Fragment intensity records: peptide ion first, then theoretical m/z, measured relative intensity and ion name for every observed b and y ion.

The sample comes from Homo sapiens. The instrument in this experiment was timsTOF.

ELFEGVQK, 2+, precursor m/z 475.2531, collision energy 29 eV
243.134 / 26 [b2+], 275.171 / 44 [y2+], 374.240 / 48 [y3+], 431.261 / 30 [y4+], 560.304 / 100 [y5+], 707.372 / 80 [y6+], 820.456 / 39 [y7+]

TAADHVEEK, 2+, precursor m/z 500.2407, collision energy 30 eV
276.155 / 87 [y2+], 405.198 / 60 [y3+], 595.283 / 82 [b6+], 641.325 / 68 [y5+], 724.326 / 86 [b7+], 756.352 / 68 [y6+], 827.389 / 67 [y7+], 853.369 / 45 [b8+], 898.427 / 100 [y8+]

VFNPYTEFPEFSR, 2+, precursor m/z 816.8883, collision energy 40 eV
247.144 / 18 [b2+], 361.187 / 37 [b3+], 458.240 / 16 [b4+], 635.315 / 100 [y5+], 722.351 / 24 [b6+], 782.383 / 32 [y6+], 851.393 / 27 [b7+], 911.426 / 26 [y7+], 1012.473 / 43 [y8+], 1175.537 / 34 [y9+]
1272.589 / 30 [y10+], 1386.632 / 21 [y11+]

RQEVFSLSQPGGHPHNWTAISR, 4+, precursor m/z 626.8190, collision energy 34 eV
262.151 / 24 [y2+], 374.193 / 51 [b6++], 414.210 / 28 [b3+], 446.272 / 22 [y4+], 513.278 / 9 [b4+], 541.281 / 26 [y9++], 547.320 / 45 [y5+], 609.810 / 46 [y10++], 638.321 / 36 [y11++], 660.346 / 37 [b5+]
666.831 / 42 [y12++], 715.358 / 100 [y13++], 733.399 / 16 [y6+], 747.378 / 77 [b6+], 822.903 / 29 [y15++], 847.442 / 30 [y7+], 860.462 / 18 [b7+], 947.495 / 18 [b8+], 984.501 / 26 [y8+], 996.495 / 15 [y18++]
1075.553 / 15 [b9+], 1081.554 / 18 [y9+]

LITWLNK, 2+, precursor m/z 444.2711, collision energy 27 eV
261.156 / 63 [y2+], 328.223 / 54 [b3+], 374.240 / 61 [y3+], 514.302 / 61 [b4+], 560.319 / 93 [y4+], 661.367 / 100 [y5+], 774.451 / 66 [y6+]

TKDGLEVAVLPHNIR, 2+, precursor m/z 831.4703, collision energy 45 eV
230.150 / 26 [b2+], 345.177 / 100 [b3+], 402.198 / 35 [b4+], 402.246 / 33 [y3+], 515.282 / 35 [b5+], 539.305 / 42 [y4+], 636.358 / 29 [y5+], 644.325 / 41 [b6+], 743.393 / 34 [b7+], 749.442 / 32 [y6+]
814.430 / 17 [b8+], 848.510 / 26 [y7+], 913.499 / 34 [b9+], 919.547 / 55 [y8+], 1018.616 / 33 [y9+], 1026.583 / 21 [b10+], 1147.658 / 44 [y10+]

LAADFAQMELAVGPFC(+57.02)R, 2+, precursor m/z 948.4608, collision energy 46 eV
335.150 / 45 [y2+], 371.193 / 100 [b4+], 518.261 / 52 [b5+], 579.271 / 31 [y4+], 589.298 / 54 [b6+], 636.292 / 48 [y5+], 717.357 / 39 [b7+], 735.361 / 46 [y6+], 806.398 / 37 [y7+], 848.397 / 39 [b8+]
919.482 / 24 [y8+], 977.440 / 31 [b9+], 1090.524 / 32 [b10+], 1161.561 / 25 [b11+], 1179.565 / 26 [y10+], 1317.651 / 37 [b13+], 1378.661 / 11 [y12+]

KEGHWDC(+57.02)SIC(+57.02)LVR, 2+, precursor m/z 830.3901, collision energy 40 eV
452.225 / 100 [b4+], 547.302 / 52 [y4+], 638.305 / 33 [b5+], 660.386 / 96 [y5+], 747.418 / 27 [y6+], 753.331 / 27 [b6+], 907.449 / 59 [y7+], 1022.476 / 11 [y8+], 1208.555 / 90 [y9+]

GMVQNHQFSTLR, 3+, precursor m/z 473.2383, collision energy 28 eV
389.251 / 5 [y3+], 444.738 / 54 [y7++], 476.283 / 44 [y4+], 501.759 / 7 [y8++], 565.789 / 52 [y9++], 615.323 / 100 [y10++], 623.351 / 47 [y5+], 751.410 / 60 [y6+], 795.357 / 32 [b7+], 888.469 / 76 [y7+]
942.425 / 26 [b8+], 1002.512 / 29 [y8+], 1130.570 / 43 [y9+]

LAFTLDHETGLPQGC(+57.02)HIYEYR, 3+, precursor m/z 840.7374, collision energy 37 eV
338.182 / 82 [y2+], 433.245 / 41 [b4+], 440.719 / 26 [y6++], 599.809 / 43 [b11++], 630.288 / 49 [y4+], 661.356 / 22 [b6+], 661.801 / 77 [y10++], 718.343 / 100 [y11++], 740.875 / 43 [b14++], 743.372 / 26 [y5+]
746.854 / 50 [y12++], 798.414 / 65 [b7+], 880.431 / 16 [y6+], 930.428 / 86 [y15++], 945.962 / 34 [b17++], 987.942 / 29 [y16++], 1028.505 / 14 [b9+], 1044.484 / 38 [y17++], 1085.526 / 29 [b10+], 1097.483 / 16 [y8+]
1168.542 / 34 [y19++], 1198.610 / 6 [b11+], 1225.542 / 6 [y9+]

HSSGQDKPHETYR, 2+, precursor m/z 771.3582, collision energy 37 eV
439.230 / 31 [y3+], 497.210 / 100 [b5+], 568.273 / 88 [y4+], 612.237 / 88 [b6+], 740.332 / 57 [b7+], 802.384 / 94 [y6+], 930.479 / 40 [y7+], 1045.506 / 82 [y8+], 1230.586 / 30 [y10+]

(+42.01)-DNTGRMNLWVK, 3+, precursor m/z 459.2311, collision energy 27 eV
359.153 / 74 [b6++], 416.174 / 21 [b7++], 473.768 / 100 [y7++], 565.756 / 71 [b9++], 586.258 / 76 [b5+], 659.388 / 50 [y5+], 790.428 / 27 [y6+], 831.341 / 22 [b7+]

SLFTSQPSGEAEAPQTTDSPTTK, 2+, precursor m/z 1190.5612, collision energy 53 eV
449.239 / 48 [b4+], 536.271 / 79 [b5+], 648.320 / 44 [y6+], 664.330 / 66 [b6+], 761.383 / 66 [b7+], 850.415 / 100 [y8+], 1075.527 / 75 [y10+], 1146.564 / 61 [y11+]

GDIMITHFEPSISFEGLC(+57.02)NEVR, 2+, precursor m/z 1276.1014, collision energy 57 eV
286.140 / 91 [b3+], 417.180 / 78 [b4+], 517.273 / 38 [y4+], 631.312 / 10 [b6+], 677.304 / 21 [y5+], 768.371 / 11 [b7+], 915.439 / 53 [b8+], 976.452 / 43 [y8+], 1044.482 / 100 [b9+], 1507.721 / 44 [y13+]